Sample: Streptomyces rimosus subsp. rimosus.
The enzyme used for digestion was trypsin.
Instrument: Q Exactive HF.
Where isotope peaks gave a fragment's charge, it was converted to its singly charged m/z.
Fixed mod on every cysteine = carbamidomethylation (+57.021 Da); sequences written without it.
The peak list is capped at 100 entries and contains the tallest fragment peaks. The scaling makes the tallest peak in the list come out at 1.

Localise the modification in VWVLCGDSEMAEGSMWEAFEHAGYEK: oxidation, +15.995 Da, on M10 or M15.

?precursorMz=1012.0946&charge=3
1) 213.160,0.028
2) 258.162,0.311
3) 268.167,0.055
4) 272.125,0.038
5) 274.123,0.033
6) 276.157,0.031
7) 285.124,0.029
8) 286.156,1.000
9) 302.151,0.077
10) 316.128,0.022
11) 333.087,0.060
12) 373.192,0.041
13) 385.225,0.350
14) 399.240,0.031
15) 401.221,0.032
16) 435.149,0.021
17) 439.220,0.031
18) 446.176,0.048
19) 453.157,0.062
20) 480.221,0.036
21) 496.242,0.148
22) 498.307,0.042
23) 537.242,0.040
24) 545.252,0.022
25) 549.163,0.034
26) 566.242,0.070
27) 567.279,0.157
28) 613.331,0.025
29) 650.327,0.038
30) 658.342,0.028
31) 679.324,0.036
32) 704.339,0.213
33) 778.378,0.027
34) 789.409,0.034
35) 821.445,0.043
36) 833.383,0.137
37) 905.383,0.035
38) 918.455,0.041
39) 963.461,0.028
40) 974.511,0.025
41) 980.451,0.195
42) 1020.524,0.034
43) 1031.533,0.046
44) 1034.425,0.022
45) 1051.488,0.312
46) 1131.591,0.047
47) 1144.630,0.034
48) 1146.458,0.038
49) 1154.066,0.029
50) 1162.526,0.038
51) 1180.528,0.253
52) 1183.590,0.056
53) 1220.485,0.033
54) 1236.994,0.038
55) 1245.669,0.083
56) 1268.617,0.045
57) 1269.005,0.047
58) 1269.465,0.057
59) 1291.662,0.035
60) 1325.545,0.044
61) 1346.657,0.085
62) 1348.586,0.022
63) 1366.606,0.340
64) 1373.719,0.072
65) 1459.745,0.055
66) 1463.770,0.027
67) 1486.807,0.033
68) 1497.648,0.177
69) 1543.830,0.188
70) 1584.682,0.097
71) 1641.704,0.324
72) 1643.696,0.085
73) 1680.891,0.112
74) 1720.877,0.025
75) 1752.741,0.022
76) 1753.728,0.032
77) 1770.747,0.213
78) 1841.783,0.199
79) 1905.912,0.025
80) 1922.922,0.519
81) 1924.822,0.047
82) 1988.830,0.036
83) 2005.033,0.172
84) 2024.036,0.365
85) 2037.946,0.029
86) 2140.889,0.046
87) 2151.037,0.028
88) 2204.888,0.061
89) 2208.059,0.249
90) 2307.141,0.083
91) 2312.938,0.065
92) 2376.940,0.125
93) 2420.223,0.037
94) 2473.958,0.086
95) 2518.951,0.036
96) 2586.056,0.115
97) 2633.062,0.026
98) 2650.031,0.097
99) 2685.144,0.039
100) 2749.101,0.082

VWVLCGDSEM(ox)AEGSMWEAFEHAGYEK, with M10 as the site. The site that agrees with y14 at 1641.704, y15 at 1770.747 and y16 at 1841.783 is M10 and not M15.

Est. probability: 99%
Fragment matches: int. VL (213.160), a2 (258.162), int. LC (274.123), y2 (276.157), b2 (286.156), int. WE (316.128), int. CGD (333.087), int. VLC (373.192), b3 (385.225), int. WVL (399.240), y3 (439.220), y4 (496.242), b4 (498.307), y5 (567.279), b5 (658.342), y6 (704.339), y7 (833.383), y8 (980.451), y9 (1051.488), y10-H2O (1162.526), y10 (1180.528), y22-CH4SO^2 (1236.994), y22^2 (1269.005), y23^2 (1325.545), y11-H2O (1348.586), y11 (1366.606), y12 (1497.648), y13 (1584.682), y14 (1641.704), y15-H2O (1752.741), y15-NH3 (1753.728), y15 (1770.747), y16 (1841.783), y17-CH4SO (1924.822), y17 (1988.830), y19-CH4SO (2140.889), y19 (2204.888), b20-H2O (2312.938), y21 (2376.940), y22-H2O (2518.951), y23-CH4SO (2586.056), y24-CH4SO (2685.144), y24 (2749.101)